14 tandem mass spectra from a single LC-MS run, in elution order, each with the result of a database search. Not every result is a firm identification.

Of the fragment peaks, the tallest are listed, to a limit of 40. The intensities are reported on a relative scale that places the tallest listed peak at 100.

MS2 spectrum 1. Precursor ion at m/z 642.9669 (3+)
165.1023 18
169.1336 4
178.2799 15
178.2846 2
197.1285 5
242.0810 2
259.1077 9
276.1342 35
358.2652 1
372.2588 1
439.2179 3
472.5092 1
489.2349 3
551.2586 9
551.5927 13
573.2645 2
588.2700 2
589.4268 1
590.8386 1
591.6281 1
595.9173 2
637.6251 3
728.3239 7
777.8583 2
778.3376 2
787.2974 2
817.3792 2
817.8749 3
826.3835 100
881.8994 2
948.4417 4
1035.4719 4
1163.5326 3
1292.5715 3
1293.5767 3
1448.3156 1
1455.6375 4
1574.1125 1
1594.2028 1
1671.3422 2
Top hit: FQPVYEQSGLSHDYEK
Reliability: 0.99
Lower-ranked matches: nothing close
Formula: C87H123N21O29
Intensity explained: 40%
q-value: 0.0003
Fragment annotation:
439.2179,y3
778.3376,y6
948.4417,y8
1035.4719,y9
1163.5326,y10
1292.5715,y11
1455.6375,y12
728.3239,y12++
777.8583,y13++
551.2586,y14+++
276.1342,b2
573.2645,y10-H2O++
259.1077,b2-NH3
169.1336,int. PV-CO
197.1285,int. PV
489.2349,int. PVYE
551.5927,y14+++ 13C
1293.5767,y11 13C

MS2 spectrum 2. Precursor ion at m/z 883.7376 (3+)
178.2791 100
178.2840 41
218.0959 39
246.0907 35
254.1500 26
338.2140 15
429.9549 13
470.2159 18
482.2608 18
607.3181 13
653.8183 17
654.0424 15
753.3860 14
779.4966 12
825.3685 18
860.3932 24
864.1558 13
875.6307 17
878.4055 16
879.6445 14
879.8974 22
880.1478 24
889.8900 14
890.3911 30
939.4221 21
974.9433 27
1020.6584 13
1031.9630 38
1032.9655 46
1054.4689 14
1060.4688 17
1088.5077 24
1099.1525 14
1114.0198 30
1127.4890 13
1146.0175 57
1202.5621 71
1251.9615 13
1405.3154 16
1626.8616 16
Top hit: AC[+71.0371]IDLNAVEYNRPM[+15.9949]EETMTFSK
Reliability: 0.50
Lower-ranked matches: AC[+71.0371]IDLNAVEYNRPMEETM[+15.9949]TFSK, 0.40
Localization is not certain.
Fragment annotation under the best match:
482.2608,y4
825.3685,y13++
889.8900,y14++
939.4221,y15++
974.9433,y16++
1031.9630,y17++
1088.5077,y18++
1146.0175,y19++
1202.5621,y20++
246.0907,b2
1114.0198,y19-CH4SO++
218.0959,a2
890.3911,y14++ 13C

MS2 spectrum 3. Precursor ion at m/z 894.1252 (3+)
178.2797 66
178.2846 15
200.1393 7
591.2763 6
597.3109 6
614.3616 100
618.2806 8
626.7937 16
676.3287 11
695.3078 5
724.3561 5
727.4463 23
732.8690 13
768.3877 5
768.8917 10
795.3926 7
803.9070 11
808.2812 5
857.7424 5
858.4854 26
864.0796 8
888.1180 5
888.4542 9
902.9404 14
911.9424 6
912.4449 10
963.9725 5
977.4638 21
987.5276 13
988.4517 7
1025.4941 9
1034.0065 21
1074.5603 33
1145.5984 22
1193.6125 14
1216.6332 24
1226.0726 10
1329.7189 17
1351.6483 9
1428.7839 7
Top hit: GIAHAGFNGNNQAVIAASEMLPTQLR
Reliability: 0.90
Lower-ranked matches: nothing close
Formula: C115H186N36O36S
Intensity explained: 73%
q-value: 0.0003
Fragment annotation:
614.3616,y5
727.4463,y6
858.4854,y7
987.5276,y8
1074.5603,y9
1145.5984,y10
1216.6332,y11
1329.7189,y12
1428.7839,y13
591.2763,b12++
626.7937,b13++
1351.6483,b14
676.3287,b14++
732.8690,b15++
803.9070,b17++
911.9424,b19++
977.4638,b20++
1034.0065,b21++
618.2806,b13-NH3++
724.3561,b15-NH3++
795.3926,b17-NH3++
902.9404,b19-H2O++
1025.4941,b21-NH3++
888.1180,precursor-H2O+++
888.4542,precursor-NH3+++
912.4449,b19++ 13C

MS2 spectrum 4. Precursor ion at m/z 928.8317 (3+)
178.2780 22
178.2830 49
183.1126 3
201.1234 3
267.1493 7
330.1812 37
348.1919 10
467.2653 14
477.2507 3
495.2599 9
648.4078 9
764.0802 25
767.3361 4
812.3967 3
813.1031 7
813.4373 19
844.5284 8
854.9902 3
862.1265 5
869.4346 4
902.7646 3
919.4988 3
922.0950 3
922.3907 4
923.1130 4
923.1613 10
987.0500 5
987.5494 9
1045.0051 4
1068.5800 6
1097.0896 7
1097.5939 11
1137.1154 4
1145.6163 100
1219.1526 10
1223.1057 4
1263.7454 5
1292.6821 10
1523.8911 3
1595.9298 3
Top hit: VTFFPGYTYGQFIGAYKPVPIYKK
Reliability: 0.90
Lower-ranked matches: nothing close
Formula: C140H198N28O32
Intensity explained: 69%
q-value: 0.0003
Fragment annotation:
648.4078,y5
844.5284,y7
1263.7454,y11
1523.8911,y13
854.9902,y15++
987.0500,y17++
1068.5800,y18++
1097.0896,y19++
1145.6163,y20++
1219.1526,y21++
813.1031,y21+++
1292.6821,y22++
862.1265,y22+++
201.1234,b2
348.1919,b3
495.2599,b4
812.3967,b7
183.1126,b2-H2O
330.1812,b3-H2O
477.2507,b4-H2O
467.2653,a4
923.1613,precursor-NH3+++
813.4373,y21+++ 13C
987.5494,y17++ 13C
1097.5939,y19++ 13C

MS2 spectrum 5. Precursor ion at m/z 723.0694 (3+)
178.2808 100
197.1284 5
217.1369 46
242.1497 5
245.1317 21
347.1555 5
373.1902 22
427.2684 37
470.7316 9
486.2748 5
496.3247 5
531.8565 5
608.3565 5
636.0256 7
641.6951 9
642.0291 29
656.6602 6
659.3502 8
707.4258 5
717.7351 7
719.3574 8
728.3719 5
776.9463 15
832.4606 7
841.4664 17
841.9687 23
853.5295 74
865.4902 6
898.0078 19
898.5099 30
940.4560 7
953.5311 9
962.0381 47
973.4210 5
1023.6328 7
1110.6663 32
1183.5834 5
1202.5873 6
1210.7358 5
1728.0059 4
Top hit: MIQIENQTVSGIPFLHIVK
Reliability: 0.90
Lower-ranked matches: nothing close
Formula: C99H163N25O27S
Intensity explained: 67%
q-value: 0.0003
Fragment annotation:
496.3247,y4
853.5295,y7
427.2684,y7++
1023.6328,y9
1110.6663,y10
776.9463,y14++
841.4664,y15++
898.0078,y16++
962.0381,y17++
641.6951,y17+++
245.1317,b2
373.1902,b3
486.2748,b4
832.4606,y15-H2O++
953.5311,y17-NH3++
940.4560,b8-H2O
1183.5834,b11-H2O
217.1369,a2
242.1497,int. IQ
608.3565,int. PFLHI
707.4258,int. PFLHIV
841.9687,y15++ 13C
898.5099,y16++ 13C

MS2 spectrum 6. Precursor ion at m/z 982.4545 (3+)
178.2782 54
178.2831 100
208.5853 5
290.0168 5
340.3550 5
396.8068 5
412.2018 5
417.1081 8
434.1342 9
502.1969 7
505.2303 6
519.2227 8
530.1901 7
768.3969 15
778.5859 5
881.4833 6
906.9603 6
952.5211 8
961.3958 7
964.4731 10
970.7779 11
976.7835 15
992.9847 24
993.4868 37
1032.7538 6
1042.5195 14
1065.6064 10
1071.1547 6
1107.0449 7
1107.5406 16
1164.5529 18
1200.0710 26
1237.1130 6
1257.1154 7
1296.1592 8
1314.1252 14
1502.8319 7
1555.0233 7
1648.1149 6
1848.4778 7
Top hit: NGM[Oxidation]DLADEVGDETTGDMLLAIHQNIEK
Reliability: 0.99
Lower-ranked matches: nothing close
Formula: C121H197N33O48S2
Intensity explained: 48%
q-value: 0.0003
Fragment annotation:
768.3969,y6
881.4833,y7
952.5211,y8
1065.6064,y9
906.9603,y16++
964.4731,y17++
992.9847,y18++
1042.5195,y19++
1107.0449,y20++
1164.5529,y21++
1200.0710,y22++
1314.1252,y24++
434.1342,b4
961.3958,b9
417.1081,b4-NH3
530.1901,b5-NH3
976.7835,precursor-NH3+++
993.4868,y18++ 13C
1107.5406,y20++ 13C

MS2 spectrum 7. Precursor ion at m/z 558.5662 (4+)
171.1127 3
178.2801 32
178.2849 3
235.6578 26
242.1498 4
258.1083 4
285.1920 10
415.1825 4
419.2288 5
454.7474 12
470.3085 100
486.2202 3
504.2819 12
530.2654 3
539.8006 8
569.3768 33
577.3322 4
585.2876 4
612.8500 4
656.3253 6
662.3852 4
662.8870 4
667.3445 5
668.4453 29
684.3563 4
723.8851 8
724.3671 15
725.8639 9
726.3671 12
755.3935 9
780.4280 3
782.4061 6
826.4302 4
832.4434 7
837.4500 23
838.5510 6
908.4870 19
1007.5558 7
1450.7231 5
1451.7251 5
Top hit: KFYDIGIAVAADEGLVVPVVR
Reliability: 0.99
Lower-ranked matches: nothing close
Formula: C104H167N25O29
Intensity explained: 81%
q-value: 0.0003
Fragment annotation:
470.3085,y4
235.6578,y4++
569.3768,y5
285.1920,y5++
668.4453,y6
838.5510,y8
577.3322,y11++
612.8500,y12++
662.3852,y13++
667.3445,b5
724.3671,b6
837.4500,b7
419.2288,b7++
908.4870,b8
454.7474,b8++
1007.5558,b9
504.2819,b9++
539.8006,b10++
1450.7231,b14
725.8639,b14++
782.4061,b15++
171.1127,int. IG
242.1498,int. GIA
258.1083,int. AAD
415.1825,int. DEGL
662.8870,y13++ 13C
726.3671,b14++ 13C
1451.7251,b14 13C

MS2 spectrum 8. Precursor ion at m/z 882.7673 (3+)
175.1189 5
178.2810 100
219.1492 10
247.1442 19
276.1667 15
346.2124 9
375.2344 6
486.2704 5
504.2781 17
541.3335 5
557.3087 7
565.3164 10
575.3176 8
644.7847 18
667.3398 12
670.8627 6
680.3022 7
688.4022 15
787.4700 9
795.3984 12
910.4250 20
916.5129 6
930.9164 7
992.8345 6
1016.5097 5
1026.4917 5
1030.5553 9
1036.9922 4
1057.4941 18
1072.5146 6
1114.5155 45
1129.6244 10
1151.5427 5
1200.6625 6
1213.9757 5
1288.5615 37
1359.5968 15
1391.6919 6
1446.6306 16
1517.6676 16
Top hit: FVVASALVENVASAC[+71.0371]GFDQYEVTR
Reliability: 0.90
Lower-ranked matches: nothing close
Fragment annotation:
175.1189,y1
276.1667,y2
375.2344,y3
667.3398,y5
795.3984,y6
910.4250,y7
1057.4941,y8
1114.5155,y9
1288.5615,y10
644.7847,y10++
1359.5968,y11
680.3022,y11++
1446.6306,y12
1517.6676,y13
247.1442,b2
346.2124,b3
504.2781,b5
575.3176,b6
688.4022,b7
787.4700,b8
916.5129,b9
1030.5553,b10
1129.6244,b11
1200.6625,b12
486.2704,b5-H2O
557.3087,b6-H2O
219.1492,a2

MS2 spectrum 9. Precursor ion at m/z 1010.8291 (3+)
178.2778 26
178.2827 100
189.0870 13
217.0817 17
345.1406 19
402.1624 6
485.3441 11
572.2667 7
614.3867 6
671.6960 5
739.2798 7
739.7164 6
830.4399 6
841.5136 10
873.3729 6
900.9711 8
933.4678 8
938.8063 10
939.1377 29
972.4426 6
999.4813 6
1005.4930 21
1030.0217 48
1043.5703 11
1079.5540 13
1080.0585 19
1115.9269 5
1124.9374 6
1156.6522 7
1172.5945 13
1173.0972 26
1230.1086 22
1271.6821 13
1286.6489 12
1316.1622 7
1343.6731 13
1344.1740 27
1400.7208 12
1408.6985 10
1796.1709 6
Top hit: SEQGGLDWVGMASAQLEDISDINEPLKK
Reliability: 0.99
Lower-ranked matches: nothing close
Formula: C130H208N34O47S
Intensity explained: 62%
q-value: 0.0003
Fragment annotation:
485.3441,y4
614.3867,y5
841.5136,y7
1043.5703,y9
1156.6522,y10
1271.6821,y11
1400.7208,y12
1030.0217,y19++
1079.5540,y20++
1172.5945,y21++
1230.1086,y22++
1286.6489,y23++
1343.6731,y25++
938.8063,y26+++
217.0817,b2
345.1406,b3
402.1624,b4
572.2667,b6
873.3729,b8
972.4426,b9
189.0870,a2
939.1377,y26+++ 13C
1080.0585,y20++ 13C
1173.0972,y21++ 13C
1344.1740,y25++ 13C

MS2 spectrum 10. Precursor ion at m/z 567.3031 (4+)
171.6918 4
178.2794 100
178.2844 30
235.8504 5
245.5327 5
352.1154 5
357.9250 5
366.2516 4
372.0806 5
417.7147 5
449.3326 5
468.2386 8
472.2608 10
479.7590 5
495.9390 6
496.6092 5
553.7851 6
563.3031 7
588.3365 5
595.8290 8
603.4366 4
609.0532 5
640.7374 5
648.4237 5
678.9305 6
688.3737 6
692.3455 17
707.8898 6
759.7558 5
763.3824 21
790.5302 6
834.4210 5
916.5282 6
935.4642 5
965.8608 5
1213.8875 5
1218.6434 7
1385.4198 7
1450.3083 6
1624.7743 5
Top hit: ANQVLVHIDDLLTAAESSIEK
Reliability: 0.90
Lower-ranked matches: nothing close
Formula: C98H164N26O35
Intensity explained: 22%
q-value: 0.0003
Fragment annotation:
563.3031,y5
692.3455,y6
763.3824,y7
834.4210,y8
417.7147,y8++
935.4642,y9
468.2386,y9++
1218.6434,b11
707.8898,b13-H2O++

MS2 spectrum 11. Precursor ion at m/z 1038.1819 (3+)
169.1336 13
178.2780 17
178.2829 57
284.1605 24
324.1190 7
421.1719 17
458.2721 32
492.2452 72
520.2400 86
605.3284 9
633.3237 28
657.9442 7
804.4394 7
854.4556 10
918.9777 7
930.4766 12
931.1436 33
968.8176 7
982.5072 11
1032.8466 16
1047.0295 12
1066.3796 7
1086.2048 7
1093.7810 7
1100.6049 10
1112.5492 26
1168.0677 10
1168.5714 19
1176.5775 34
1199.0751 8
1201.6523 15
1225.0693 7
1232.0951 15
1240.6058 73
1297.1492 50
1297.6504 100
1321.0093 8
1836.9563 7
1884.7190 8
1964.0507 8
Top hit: [Gln->pyro-Glu]-QPDPVLQQMEQEYSAAITTNDALKPVSR
Reliability: 0.90
Lower-ranked matches: nothing close
Formula: C134H214N36O47S
Intensity explained: 74%
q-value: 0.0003
Fragment annotation:
458.2721,y4
1100.6049,y10
1201.6523,y11
982.5072,y18++
1047.0295,y19++
1112.5492,y20++
1176.5775,y21++
1240.6058,y22++
1297.1492,y23++
930.4766,y25+++
968.8176,y26+++
324.1190,b3
421.1719,b4
520.2400,b5
633.3237,b6
1168.0677,y21-NH3++
1232.0951,y22-NH3++
492.2452,a5
605.3284,a6
284.1605,int. PVS
1168.5714,y21-NH3++ 13C
1297.6504,y23++ 13C

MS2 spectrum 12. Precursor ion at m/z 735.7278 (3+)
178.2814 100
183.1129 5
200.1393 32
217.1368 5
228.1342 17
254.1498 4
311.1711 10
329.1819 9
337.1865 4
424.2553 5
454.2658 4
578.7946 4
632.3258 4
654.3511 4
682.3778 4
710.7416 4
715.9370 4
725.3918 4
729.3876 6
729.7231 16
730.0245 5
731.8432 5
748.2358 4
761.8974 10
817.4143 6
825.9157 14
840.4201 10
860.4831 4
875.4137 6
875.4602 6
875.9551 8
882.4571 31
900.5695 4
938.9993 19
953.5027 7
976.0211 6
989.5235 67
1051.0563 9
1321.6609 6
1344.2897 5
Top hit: NLTLIESITSMIEKEENIK
Reliability: 0.90
Lower-ranked matches: nothing close
Formula: C95H165N23O34S
Intensity explained: 48%
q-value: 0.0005
Fragment annotation:
632.3258,y5
1321.6609,y11
825.9157,y14++
882.4571,y15++
938.9993,y16++
989.5235,y17++
228.1342,b2
329.1819,b3
311.1711,b3-H2O
424.2553,b4-H2O
200.1393,a2
729.7231,precursor-H2O+++

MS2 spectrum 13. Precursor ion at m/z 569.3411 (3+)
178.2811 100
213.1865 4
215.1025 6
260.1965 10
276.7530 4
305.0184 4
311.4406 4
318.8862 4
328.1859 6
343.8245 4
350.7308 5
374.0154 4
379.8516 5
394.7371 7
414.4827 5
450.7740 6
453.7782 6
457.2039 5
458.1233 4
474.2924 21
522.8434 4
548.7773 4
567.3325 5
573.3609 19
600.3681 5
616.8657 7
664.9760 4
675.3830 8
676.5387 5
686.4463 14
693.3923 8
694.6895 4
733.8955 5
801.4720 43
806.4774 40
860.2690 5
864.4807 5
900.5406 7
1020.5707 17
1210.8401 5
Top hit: VPVPNVSLVDLVVDLK
Reliability: 0.99
Lower-ranked matches: nothing close
Formula: C79H136N18O23
Intensity explained: 49%
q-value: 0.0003
Fragment annotation:
260.1965,y2
474.2924,y4
573.3609,y5
686.4463,y6
801.4720,y7
900.5406,y8
450.7740,y8++
600.3681,y11++
693.3923,b7
806.4774,b8
1020.5707,b10
675.3830,b7-H2O
215.1025,int. VD
328.1859,int. LVD

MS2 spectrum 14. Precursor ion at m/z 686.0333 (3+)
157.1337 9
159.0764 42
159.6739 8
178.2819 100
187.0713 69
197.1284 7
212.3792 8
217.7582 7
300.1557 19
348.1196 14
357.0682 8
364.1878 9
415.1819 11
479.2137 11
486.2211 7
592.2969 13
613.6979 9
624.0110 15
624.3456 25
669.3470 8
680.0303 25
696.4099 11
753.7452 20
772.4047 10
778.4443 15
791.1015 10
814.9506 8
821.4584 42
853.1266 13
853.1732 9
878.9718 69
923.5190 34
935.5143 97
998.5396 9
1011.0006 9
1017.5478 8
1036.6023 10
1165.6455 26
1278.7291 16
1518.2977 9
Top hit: GELDSYLIEITADIFTKK
Reliability: 0.90
Lower-ranked matches: nothing close
Formula: C94H150N20O31
Intensity explained: 63%
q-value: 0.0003
Fragment annotation:
923.5190,y8
1036.6023,y9
1165.6455,y10
1278.7291,y11
696.4099,y12++
821.4584,y14++
878.9718,y15++
935.5143,y16++
624.0110,y16+++
187.0713,b2
300.1557,b3
415.1819,b4
159.0764,a2
680.0303,precursor-H2O+++
364.1878,int. SYL
479.2137,int. LDSY
624.3456,y16+++ 13C

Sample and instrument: Sample origin: Bacillus subtilis subsp. subtilis str. 168. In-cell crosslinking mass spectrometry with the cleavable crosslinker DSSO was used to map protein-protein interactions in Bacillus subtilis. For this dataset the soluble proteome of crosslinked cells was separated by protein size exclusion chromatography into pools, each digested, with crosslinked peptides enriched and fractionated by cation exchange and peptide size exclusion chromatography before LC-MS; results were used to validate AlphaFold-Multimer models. Cells crosslinked in suspension with DSSO, lysed; soluble proteome fractionated by protein SEC into pools; tryptic digestion; crosslinked peptides enriched by SCX and separated by peptide SEC; Orbitrap Fusion Lumos or Q Exactive HF LC-MS/MS. Conditions of this sample: strain: 168; material: cells, soluble proteome; treatment: in-cell crosslinking with DSSO; extract: crosslinked peptides enriched by cation exchange and size exclusion chromatography. enzyme=trypsin. Instrument of acquisition: Orbitrap Fusion Lumos.